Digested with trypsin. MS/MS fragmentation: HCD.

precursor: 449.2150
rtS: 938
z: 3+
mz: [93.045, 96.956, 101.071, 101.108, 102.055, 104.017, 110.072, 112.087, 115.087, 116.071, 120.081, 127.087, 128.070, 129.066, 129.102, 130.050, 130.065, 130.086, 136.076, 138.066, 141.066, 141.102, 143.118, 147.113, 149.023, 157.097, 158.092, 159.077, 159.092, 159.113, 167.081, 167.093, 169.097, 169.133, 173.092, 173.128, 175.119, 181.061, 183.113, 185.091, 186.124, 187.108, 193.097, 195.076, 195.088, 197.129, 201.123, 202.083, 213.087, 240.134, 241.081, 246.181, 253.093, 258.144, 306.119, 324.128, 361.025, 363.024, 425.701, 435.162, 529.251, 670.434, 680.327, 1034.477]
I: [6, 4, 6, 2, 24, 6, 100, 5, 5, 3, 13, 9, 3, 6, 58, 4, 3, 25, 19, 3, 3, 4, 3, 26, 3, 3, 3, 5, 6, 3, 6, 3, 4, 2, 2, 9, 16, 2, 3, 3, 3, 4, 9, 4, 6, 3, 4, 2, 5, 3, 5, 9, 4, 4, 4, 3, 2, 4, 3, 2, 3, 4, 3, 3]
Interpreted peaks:
mz,ion
147.113,y(1) +K
167.093,y(2)++ +E(cam)
680.327,y(5) +PSY
195.088,b(2) +HG
324.128,b(3) +E
425.701,b(7)++
129.102,y(1)-H2O
130.086,y(1)-NH3
306.119,b(3)-H2O
529.251,internal GEWR
101.108,imm. K
102.055,imm. E
110.072,imm. H
112.087,imm. R-NH3
136.076,imm. Y
159.092,imm. W
Assignment: HGEWRPSYE(cam)K (55%)